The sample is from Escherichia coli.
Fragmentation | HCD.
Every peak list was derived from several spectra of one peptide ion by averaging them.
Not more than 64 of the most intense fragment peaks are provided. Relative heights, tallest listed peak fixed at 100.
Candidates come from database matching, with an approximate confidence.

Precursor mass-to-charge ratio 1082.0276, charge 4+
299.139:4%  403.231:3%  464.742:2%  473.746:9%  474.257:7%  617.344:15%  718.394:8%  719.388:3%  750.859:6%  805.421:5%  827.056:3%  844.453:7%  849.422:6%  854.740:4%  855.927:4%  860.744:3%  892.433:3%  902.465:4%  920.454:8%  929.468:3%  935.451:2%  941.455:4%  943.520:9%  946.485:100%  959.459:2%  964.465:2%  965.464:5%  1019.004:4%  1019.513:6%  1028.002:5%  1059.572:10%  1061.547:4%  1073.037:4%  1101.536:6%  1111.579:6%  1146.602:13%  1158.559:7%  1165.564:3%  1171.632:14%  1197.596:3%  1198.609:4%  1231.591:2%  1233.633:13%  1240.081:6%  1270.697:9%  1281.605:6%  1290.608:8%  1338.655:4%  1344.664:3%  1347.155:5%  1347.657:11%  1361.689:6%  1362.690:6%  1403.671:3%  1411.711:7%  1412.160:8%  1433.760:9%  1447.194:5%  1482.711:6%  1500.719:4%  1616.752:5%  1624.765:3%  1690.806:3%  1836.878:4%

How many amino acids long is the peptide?
A total of 39 residues.

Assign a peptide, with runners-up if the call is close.
1. AKGDALEMLDREGNPIESQFNYTLEAAQSSLPMTPMTLR - 99%

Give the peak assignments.
mz,ion
617.344,y5+
718.394,y6+
849.422,y7+
946.485,y8+
473.746,y8++
1059.572,y9+
1146.602,y10+
1233.633,y11+
1361.689,y12+
929.468,b9+
1500.719,b14+
750.859,b14++
855.927,b16++
920.454,b17++
1028.002,b19++
1101.536,b20++
1158.559,b21++
1240.081,b22++
827.056,b22+++
1290.608,b23++
860.744,b23+++
1347.155,b24++
941.455,b25+++
1447.194,b26++
1482.711,b27++
464.742,y8-H2O++
1344.664,y12-NH3+
1019.004,b19-H2O++
1231.591,b22-NH3++
1281.605,b23-H2O++
1338.655,b24-NH3++
1624.765,b30-H2O++
719.388,y6+ iso1
1019.513,b19-H2O++ iso1
1347.657,b24++ iso1
1362.690,y12+ iso1